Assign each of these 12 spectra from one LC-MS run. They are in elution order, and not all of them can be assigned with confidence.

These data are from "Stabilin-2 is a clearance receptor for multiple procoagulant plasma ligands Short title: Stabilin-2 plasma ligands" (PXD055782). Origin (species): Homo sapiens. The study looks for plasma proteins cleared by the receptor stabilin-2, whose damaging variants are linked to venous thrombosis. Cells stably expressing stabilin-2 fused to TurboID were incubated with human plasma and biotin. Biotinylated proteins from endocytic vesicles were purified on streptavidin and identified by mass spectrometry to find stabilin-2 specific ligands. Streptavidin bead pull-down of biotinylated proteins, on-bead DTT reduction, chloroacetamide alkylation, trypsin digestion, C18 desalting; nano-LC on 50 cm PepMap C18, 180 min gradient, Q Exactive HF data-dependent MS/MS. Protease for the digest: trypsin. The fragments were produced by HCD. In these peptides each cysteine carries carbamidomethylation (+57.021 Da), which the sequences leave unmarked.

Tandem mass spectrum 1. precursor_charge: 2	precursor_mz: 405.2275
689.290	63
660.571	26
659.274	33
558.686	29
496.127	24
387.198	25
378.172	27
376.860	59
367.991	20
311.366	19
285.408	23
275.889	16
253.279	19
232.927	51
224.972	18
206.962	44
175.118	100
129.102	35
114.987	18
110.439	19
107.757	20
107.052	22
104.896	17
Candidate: no confident match

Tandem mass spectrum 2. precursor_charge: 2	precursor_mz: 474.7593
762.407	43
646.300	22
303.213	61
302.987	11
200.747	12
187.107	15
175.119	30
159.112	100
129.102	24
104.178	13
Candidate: SVSEKDKR
Probability correct: 75%
Matched peaks:
m/z 159.112: a2+
m/z 175.119: y1+
m/z 187.107: b2+
m/z 303.213: y2+
m/z 646.300: b6+
m/z 762.407: y6+

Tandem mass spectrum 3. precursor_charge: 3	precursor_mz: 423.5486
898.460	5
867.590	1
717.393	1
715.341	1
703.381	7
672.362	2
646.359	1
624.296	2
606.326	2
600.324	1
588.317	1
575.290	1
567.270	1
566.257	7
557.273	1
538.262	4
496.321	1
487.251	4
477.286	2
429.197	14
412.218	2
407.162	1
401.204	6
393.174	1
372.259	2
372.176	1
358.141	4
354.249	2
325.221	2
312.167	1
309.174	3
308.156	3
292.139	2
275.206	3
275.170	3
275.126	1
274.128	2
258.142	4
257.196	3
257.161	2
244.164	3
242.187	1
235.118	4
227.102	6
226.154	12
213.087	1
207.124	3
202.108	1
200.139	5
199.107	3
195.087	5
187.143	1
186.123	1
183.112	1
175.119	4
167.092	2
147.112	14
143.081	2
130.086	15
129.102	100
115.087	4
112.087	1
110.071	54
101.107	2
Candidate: HGPHHPEMAKK
Probability correct: 99%
Matched intensity: 70%
Backbone bonds with an ion: 8 of 10
Source protein: GPI ethanolamine phosphate transferase 3, catalytic subunit (PIGO, Q8TEQ8)
Protein positions: 241-251
Residues the ladder does not order: H1-G2, M8-A9
Matched peaks:
m/z 101.107: immonium K
m/z 110.071: immonium H
m/z 129.102: y1-H2O+
m/z 130.086: y1-NH3+
m/z 147.112: y1+
m/z 167.092: a2+
m/z 195.087: b2+
m/z 257.196: y2-H2O+
m/z 274.128: b3-H2O+
m/z 275.206: y2+
m/z 292.139: b3+
m/z 358.141: internal PEM
m/z 372.176: internal PHH
m/z 401.204: a4+
m/z 429.197: b4+
m/z 477.286: y4+
m/z 538.262: a5+
m/z 557.273: internal PEMAK
m/z 566.257: b5+
m/z 588.317: y5-H2O+
m/z 606.326: y5+
m/z 703.381: y6+

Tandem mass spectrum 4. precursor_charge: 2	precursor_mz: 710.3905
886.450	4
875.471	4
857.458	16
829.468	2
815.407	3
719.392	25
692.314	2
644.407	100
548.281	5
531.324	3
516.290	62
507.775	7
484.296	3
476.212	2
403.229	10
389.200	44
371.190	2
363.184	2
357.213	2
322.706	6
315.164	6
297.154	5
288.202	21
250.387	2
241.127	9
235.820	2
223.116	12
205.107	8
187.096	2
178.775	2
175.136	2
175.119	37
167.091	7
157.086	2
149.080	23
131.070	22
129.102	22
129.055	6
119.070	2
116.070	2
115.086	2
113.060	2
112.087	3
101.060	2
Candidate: no peptide assigned

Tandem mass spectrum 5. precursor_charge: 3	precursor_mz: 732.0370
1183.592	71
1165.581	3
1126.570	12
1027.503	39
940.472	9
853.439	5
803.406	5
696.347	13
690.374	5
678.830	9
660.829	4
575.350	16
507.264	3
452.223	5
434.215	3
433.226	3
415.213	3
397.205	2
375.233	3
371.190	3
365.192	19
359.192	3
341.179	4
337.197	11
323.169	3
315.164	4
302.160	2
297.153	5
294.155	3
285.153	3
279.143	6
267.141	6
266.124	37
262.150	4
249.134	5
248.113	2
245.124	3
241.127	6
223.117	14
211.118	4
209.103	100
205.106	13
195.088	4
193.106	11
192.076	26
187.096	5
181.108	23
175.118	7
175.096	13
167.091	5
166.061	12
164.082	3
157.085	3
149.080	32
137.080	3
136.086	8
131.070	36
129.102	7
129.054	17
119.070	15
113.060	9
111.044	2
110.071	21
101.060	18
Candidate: unidentified

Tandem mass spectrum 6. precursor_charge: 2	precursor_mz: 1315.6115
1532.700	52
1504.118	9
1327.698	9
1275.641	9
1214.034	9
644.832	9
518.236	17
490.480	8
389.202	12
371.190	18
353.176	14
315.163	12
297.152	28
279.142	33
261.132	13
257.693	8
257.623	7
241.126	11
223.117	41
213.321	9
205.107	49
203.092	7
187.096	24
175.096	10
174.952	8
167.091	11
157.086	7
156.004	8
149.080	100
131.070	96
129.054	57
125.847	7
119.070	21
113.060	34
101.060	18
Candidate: unknown

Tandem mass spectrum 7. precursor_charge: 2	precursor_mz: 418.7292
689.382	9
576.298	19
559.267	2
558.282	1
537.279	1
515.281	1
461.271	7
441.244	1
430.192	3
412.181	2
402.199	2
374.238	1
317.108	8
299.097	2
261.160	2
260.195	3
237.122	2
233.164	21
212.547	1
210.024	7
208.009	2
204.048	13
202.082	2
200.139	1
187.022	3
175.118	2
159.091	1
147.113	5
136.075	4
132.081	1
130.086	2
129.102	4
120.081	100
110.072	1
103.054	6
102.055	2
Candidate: FLDSNIK
Probability correct: 95%
Matched intensity: 78%
Backbone bonds with an ion: 6 of 6
Source protein: Apolipoprotein B-100 (APOB, P04114)
Protein positions: 1430-1436
Residues the ladder does not order: none
Matched peaks:
m/z 120.081: immonium F
m/z 129.102: y1-H2O+
m/z 130.086: y1-NH3+
m/z 147.113: y1+
m/z 202.082: internal SN
m/z 233.164: a2+
m/z 260.195: y2+
m/z 261.160: b2+
m/z 299.097: internal DSN-H2O
m/z 317.108: internal DSN
m/z 374.238: y3+
m/z 430.192: internal LDSN
m/z 461.271: y4+
m/z 558.282: y5-H2O+
m/z 559.267: y5-NH3+
m/z 576.298: y5+
m/z 689.382: y6+

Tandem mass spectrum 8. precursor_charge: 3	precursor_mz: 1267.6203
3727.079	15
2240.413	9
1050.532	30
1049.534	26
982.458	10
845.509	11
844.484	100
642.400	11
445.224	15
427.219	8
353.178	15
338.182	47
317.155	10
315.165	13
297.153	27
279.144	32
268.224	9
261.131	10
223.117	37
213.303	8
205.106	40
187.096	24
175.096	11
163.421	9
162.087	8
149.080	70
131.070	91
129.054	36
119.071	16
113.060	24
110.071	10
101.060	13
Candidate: no peptide assigned

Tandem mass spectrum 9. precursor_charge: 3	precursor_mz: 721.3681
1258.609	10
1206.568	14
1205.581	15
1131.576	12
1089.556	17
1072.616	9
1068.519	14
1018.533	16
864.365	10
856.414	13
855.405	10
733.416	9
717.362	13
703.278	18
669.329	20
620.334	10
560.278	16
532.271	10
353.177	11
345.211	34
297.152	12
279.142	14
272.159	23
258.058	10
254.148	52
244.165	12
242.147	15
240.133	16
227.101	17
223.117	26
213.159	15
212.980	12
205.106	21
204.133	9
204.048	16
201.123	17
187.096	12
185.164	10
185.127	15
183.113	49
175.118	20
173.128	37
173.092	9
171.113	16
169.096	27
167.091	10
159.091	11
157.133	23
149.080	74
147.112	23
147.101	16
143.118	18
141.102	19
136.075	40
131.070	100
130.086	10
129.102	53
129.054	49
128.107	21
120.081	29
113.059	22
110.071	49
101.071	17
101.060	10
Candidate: VTAVALTDSVHNVWHQEAGK
Probability correct: 90%
Matched intensity: 33%
Backbone bonds with an ion: 9 of 19
Source protein: Cotranscriptional regulator ARB2A (ARB2A, Q8WUF8)
Protein positions: 314-333
Residues the ladder does not order: V1-T2, V4-V10, N12-V13, Q16-A18
Matched peaks:
m/z 101.071: immonium Q
m/z 110.071: immonium H
m/z 129.102: y1-H2O+
m/z 130.086: y1-NH3+
m/z 147.112: y1+
m/z 159.091: immonium W
m/z 173.128: a2+
m/z 183.113: b2-H2O+
m/z 201.123: b2+
m/z 204.133: y2+
m/z 242.147: internal AVA
m/z 244.165: a3+
m/z 254.148: b3-H2O+
m/z 272.159: b3+
m/z 532.271: y5+
m/z 669.329: y6+
m/z 855.405: y7+
m/z 1068.519: y9+
m/z 1205.581: y10+

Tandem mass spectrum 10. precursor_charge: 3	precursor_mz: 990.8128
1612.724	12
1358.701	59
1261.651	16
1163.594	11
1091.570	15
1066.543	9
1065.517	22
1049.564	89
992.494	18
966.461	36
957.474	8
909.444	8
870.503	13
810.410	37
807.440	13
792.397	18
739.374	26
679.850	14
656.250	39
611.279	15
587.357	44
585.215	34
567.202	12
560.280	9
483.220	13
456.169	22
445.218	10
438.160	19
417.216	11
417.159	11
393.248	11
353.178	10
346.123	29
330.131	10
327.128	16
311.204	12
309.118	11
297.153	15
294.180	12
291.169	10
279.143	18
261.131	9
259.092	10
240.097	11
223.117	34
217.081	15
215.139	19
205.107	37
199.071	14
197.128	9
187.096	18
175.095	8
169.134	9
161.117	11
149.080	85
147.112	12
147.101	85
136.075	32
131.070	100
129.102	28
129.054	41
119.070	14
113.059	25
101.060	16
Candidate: (pyro)-QQSEEAFPQEQQKAPPVVGGFNSNVGSK
Probability correct: 90%
Matched intensity: 35%
Backbone bonds with an ion: 13 of 27
Source protein: D-glucuronyl C5-epimerase (GLCE, O94923)
Protein positions: 71-98
Residues the ladder does not order: Q1-Q2, F7-A14, P16-V17, G20-F21, N22-V25, G26-S27
Matched peaks:
m/z 129.102: y1-H2O+
m/z 147.112: y1+
m/z 240.097: b2+
m/z 291.169: y3+
m/z 294.180: internal PPV
m/z 309.118: b3-H2O+
m/z 327.128: b3+
m/z 330.131: internal EEA
m/z 346.123: internal SEE
m/z 353.178: y7++
m/z 393.248: internal PPVV
m/z 417.159: internal SEEA
m/z 438.160: b4-H2O+
m/z 456.169: b4+
m/z 483.220: internal PQEQ
m/z 567.202: b5-H2O+
m/z 585.215: b5+
m/z 611.279: internal PQEQQ
m/z 656.250: b6+
m/z 679.850: y14++
m/z 739.374: internal PQEQQK
m/z 909.444: y9+
m/z 966.461: y10+
m/z 1065.517: y11+
m/z 1261.651: y13+
m/z 1358.701: y14+
m/z 1612.724: b14+

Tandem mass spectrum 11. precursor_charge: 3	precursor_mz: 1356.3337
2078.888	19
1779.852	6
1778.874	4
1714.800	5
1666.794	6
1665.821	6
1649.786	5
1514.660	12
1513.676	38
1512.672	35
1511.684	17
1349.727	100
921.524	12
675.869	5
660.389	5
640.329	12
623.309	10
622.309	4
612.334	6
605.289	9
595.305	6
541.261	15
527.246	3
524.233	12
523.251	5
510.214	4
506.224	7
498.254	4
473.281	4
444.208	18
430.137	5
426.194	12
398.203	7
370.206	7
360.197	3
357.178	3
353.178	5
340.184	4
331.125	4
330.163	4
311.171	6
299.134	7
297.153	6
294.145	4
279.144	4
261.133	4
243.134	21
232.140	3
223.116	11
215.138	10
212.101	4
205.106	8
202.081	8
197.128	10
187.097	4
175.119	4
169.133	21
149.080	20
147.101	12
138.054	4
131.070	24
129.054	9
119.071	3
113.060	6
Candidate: IESNPVPGGTYSALCIKDEEKPCGDPPSFPHTILQGR
Probability correct: 90%
Matched intensity: 44%
Backbone bonds with an ion: 12 of 36
Source protein: Sushi domain-containing protein 5 (SUSD5, O60279)
Protein positions: 118-154
Residues the ladder does not order: I1-E2, P7-K21, P22-D25, P26-F29, P30-I33
Matched peaks:
m/z 175.119: y1+
m/z 212.101: internal PGG
m/z 215.138: a2+
m/z 232.140: y2+
m/z 243.134: b2+
m/z 299.134: internal SNP
m/z 311.171: internal NPV
m/z 330.163: b3+
m/z 331.125: internal ESN
m/z 360.197: y3+
m/z 398.203: internal SNPV
m/z 426.194: b4-H2O+
m/z 430.137: internal PCGD
m/z 444.208: b4+
m/z 473.281: y4+
m/z 523.251: b5-H2O+
m/z 524.233: b5-NH3+
m/z 541.261: b5+
m/z 612.334: a6+
m/z 623.309: b6-NH3+
m/z 640.329: b6+
m/z 921.524: y8+
m/z 1349.727: y12+
m/z 1778.874: y16+

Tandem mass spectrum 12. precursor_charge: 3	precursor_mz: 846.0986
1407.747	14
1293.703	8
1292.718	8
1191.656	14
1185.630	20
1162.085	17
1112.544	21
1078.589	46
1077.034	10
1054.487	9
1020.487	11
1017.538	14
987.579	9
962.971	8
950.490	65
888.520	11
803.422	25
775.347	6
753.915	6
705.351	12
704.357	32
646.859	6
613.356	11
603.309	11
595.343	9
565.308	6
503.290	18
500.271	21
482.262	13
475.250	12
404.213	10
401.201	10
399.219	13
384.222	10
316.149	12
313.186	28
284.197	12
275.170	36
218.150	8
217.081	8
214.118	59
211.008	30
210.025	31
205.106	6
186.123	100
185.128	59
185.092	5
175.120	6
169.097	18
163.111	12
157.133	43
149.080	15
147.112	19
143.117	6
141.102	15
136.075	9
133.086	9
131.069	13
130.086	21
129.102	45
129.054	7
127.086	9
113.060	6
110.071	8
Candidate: NVVALDTEVASNRIYWSDLSQR
Probability correct: 90%
Matched intensity: 31%
Backbone bonds with an ion: 9 of 21
Source protein: Low-density lipoprotein receptor (LDLR, P01130)
Protein positions: 428-449
Residues the ladder does not order: N1-V2, T7-I14, Y15-W16, S17-D18, L19-Q21
Matched peaks:
m/z 136.075: immonium Y
m/z 175.120: y1+
m/z 186.123: a2+
m/z 214.118: b2+
m/z 284.197: internal VAL
m/z 313.186: b3+
m/z 316.149: internal SDL
m/z 384.222: b4+
m/z 399.219: internal VALD
m/z 401.201: internal ALDT
m/z 503.290: y4+
m/z 705.351: y6+
m/z 962.971: y16++
m/z 1020.487: y17++
m/z 1054.487: y8+
m/z 1077.034: y18++
m/z 1112.544: y19++
m/z 1162.085: y20++